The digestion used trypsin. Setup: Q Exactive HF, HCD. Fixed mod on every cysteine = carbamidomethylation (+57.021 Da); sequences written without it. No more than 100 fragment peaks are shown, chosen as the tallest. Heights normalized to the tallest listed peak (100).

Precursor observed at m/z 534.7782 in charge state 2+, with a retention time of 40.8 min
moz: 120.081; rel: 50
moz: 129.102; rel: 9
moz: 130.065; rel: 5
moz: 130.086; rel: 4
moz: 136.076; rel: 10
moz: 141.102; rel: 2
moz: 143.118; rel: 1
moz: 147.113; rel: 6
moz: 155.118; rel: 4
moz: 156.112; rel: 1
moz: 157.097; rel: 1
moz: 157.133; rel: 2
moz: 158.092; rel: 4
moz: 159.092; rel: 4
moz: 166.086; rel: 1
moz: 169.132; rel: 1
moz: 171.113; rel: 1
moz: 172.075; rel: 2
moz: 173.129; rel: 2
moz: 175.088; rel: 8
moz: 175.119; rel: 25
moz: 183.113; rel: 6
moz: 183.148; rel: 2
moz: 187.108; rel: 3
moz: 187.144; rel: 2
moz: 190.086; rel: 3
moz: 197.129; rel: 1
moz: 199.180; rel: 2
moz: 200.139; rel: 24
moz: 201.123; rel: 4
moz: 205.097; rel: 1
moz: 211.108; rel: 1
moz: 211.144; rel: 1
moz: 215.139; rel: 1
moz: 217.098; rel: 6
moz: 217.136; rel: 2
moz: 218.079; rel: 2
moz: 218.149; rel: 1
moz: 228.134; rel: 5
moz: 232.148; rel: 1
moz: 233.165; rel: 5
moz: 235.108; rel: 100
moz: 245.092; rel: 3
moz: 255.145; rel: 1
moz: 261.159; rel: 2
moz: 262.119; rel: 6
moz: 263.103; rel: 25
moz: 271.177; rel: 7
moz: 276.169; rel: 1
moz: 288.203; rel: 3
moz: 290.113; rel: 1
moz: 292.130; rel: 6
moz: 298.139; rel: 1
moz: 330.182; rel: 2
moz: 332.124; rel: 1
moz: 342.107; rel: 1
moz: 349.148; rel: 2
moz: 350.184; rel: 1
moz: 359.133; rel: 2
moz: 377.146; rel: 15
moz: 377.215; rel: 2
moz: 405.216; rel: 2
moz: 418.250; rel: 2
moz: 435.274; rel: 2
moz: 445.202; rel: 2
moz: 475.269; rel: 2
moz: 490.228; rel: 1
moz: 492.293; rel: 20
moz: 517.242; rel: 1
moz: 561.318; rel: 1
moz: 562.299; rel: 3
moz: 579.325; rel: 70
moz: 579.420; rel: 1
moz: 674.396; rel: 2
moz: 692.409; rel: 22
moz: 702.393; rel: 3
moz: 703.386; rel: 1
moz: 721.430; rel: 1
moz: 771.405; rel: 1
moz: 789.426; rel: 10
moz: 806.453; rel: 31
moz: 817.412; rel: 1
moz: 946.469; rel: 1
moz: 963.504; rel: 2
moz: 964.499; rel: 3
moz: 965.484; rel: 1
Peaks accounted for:
235.108 → a2
579.325 → y5
120.081 → Imm-F
806.453 → y7
175.119 → y1
263.103 → b2
200.139 → int(NI-CO)
692.409 → y6
492.293 → y4
377.146 → b3
789.426 → y7-NH3
271.177 → y2-NH3
292.130 → int(SGF)
183.113 → int(IS-H2O)
262.119 → int(FN)
233.165 → int(FI-CO)
228.134 → int(NI)
158.092 → y1-NH3
201.123 → int(IS)
288.203 → y2
245.092 → b2-H2O
562.299 → y5-NH3
359.133 → b3-H2O
261.159 → int(FI)
173.129 → int(IS-CO)
674.396 → y6-H2O
435.274 → y3
475.269 → y4-NH3
405.216 → int(ISGF)
349.148 → a3
561.318 → y5-H2O
205.097 → int(GF)
490.228 → b4
Putative IDs:
1. DFNISGFIR [confident, 99%]
Mods: none; Elemental formula: C49H73N13O14; Explained intensity: 79%; Backbone bonds with an ion: 7 of 8; Measured neutral mass: 1067.542 Da